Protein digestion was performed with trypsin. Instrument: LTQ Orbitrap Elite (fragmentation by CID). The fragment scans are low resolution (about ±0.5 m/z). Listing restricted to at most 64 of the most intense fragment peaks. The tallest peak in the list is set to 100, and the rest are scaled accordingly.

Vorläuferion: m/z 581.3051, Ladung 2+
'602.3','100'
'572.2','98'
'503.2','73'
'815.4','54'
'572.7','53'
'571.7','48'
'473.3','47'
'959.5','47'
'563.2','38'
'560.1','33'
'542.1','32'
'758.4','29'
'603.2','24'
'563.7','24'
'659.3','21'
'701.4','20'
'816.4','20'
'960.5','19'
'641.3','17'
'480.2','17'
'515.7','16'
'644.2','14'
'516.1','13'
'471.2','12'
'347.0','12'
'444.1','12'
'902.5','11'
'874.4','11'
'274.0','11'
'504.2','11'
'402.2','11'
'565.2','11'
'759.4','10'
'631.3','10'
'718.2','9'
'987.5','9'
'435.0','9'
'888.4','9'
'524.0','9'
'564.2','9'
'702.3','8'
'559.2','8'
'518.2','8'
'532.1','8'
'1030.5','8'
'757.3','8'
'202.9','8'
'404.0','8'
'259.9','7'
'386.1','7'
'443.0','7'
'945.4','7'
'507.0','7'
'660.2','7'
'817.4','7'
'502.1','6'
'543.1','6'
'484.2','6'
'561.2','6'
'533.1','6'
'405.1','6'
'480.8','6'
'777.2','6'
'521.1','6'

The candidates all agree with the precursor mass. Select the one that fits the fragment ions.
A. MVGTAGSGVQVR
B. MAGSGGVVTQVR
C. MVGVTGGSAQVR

B = MAGSGGVVTQVR.

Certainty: near certain
Peak labels:
402.2 → y3
503.2 → y4
602.3 → y5
701.4 → y6
758.4 → y7
815.4 → y8
902.5 → y9
959.5 → y10
480.2 → y10++
1030.5 → y11
515.7 → y11++
259.9 → b3
347.0 → b4
404.0 → b5
560.1 → b7
659.3 → b8
888.4 → b10
987.5 → b11
386.1 → b5-H2O
542.1 → b7-H2O
641.3 → b8-H2O
631.3 → a8
572.2 → prec-H2O++
504.2 → y4 M+1
543.1 → b7-H2O M+1
561.2 → b7 M+1
603.2 → y5 M+1
660.2 → b8 M+1
702.3 → y6 M+1
759.4 → y7 M+1
816.4 → y8 M+1
960.5 → y10 M+1